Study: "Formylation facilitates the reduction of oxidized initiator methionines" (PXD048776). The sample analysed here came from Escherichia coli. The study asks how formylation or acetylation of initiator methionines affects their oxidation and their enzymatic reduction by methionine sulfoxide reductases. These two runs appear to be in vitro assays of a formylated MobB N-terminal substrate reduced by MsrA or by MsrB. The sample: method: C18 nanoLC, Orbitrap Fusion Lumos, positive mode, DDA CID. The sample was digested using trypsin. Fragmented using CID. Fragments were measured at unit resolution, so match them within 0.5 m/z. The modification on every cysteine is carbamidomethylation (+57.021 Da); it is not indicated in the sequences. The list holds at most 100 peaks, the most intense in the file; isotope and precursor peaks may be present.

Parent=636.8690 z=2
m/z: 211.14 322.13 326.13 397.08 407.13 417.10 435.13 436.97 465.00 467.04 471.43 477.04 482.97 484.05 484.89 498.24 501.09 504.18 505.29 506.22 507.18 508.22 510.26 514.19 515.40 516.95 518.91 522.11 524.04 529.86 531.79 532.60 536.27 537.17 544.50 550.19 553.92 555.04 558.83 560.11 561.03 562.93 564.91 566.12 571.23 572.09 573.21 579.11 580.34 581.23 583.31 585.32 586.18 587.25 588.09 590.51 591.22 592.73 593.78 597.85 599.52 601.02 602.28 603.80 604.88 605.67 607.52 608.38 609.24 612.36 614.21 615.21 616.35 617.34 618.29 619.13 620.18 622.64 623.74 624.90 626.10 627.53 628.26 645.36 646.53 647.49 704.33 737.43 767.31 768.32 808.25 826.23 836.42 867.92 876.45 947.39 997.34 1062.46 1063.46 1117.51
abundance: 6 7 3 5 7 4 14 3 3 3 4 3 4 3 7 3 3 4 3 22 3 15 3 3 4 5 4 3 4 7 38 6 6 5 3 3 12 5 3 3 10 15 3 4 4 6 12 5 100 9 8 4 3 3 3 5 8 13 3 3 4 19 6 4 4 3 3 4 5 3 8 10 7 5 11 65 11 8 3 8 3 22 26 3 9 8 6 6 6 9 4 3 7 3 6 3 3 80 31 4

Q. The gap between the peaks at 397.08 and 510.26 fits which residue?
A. The gap comes to 113.18. The residue that fits is leucine or isoleucine (L/I), residue mass 113.08.

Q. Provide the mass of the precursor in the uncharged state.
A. Evaluating 2 × (m/z − 1.00728) gives 1271.723 Da.

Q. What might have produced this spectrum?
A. LPPEVNLIAVAH (firm)

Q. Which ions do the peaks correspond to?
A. 211.14 is b2; 326.13 is y3; 397.08 is y4; 508.22 is a5; 510.26 is y5; 531.79 is y10^2; 536.27 is b5; 580.34 is y11^2; 737.43 is y7; 836.42 is y8; 876.45 is b8; 1062.46 is y10; 1063.46 is y10 13C